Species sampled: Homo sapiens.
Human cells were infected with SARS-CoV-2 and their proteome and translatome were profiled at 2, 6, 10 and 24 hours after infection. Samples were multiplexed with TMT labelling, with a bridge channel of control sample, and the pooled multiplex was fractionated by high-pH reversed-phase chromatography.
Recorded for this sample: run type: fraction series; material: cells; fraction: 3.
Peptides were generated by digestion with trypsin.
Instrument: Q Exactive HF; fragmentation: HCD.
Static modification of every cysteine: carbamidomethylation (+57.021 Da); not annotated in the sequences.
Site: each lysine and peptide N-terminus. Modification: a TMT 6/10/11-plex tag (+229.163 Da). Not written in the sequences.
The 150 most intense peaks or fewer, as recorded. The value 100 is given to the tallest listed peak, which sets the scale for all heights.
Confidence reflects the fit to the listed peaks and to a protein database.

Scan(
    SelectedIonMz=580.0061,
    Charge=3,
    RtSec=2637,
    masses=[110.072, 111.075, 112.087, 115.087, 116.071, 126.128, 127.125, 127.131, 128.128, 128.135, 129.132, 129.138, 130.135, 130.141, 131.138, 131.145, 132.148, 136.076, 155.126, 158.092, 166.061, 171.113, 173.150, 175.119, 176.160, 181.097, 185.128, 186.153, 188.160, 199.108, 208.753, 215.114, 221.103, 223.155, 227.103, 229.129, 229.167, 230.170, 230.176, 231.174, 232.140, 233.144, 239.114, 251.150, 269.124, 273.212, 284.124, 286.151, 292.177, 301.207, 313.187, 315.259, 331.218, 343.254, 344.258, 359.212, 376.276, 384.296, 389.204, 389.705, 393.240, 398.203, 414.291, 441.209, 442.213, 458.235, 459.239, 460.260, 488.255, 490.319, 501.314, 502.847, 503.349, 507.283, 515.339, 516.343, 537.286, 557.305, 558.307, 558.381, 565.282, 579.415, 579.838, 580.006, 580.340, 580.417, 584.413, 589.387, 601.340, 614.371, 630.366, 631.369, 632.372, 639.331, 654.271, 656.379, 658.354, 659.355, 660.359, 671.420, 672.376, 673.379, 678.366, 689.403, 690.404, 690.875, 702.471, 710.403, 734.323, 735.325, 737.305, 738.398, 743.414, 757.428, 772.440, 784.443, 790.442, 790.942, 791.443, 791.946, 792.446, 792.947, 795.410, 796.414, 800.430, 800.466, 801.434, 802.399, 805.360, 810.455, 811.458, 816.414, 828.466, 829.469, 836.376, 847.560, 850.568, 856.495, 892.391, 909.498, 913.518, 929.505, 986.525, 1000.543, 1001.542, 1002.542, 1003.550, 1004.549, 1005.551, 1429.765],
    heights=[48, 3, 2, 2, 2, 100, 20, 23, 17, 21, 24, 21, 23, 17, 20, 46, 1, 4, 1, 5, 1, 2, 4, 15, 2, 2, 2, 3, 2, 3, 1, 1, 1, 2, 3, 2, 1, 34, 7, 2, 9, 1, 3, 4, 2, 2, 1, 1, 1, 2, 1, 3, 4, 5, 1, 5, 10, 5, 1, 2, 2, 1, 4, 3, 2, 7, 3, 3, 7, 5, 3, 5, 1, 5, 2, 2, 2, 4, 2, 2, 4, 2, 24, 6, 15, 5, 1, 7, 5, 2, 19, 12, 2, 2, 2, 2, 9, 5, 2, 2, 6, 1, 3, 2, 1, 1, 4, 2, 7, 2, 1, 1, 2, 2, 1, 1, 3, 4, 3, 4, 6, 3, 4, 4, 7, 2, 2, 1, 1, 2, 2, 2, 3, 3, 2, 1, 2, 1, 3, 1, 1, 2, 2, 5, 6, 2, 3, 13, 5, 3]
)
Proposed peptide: EEMDASIKK
Chance of being right: 90%
Other contenders: none found
Modifications: only the fixed ones | Chemical formula: C67[13C]12H135N14[15N]3O23S | Calculated monoisotopic mass: 1736.9951 Da | Precursor error: +0.8 ppm | Matched intensity: 47% | Backbone bonds with an ion: 6 of 8 | From protein: Spermatogenesis-associated serine-rich protein 2 (SPATS2, Q86XZ4) | Position in protein: 261-269 | Organism: Homo sapiens
Labelled peaks:
126.13: tag reporter
127.13: tag reporter
127.13: tag reporter
128.13: tag reporter
128.14: tag reporter
129.13: tag reporter
129.14: tag reporter
130.14: tag reporter
130.14: tag reporter
131.14: tag reporter
131.15: tag reporter
132.15: tag reporter M+1
230.17: tag ion
231.17: tag ion M+1
331.22: a1
359.21: b1
376.28: y1
460.26: a2
488.26: b2
502.85: y5(2+)
503.35: y5(2+) M+1
580.01: precursor(3+)
734.32: b4
735.33: b4 M+1
805.36: b5
892.39: b6
Apparently also in the isolation window: EEIAQLAR [z=2] - y1 175.12, b3 601.34, y6 671.42, b4 672.38, b5 800.43, y7 800.47, b6 913.52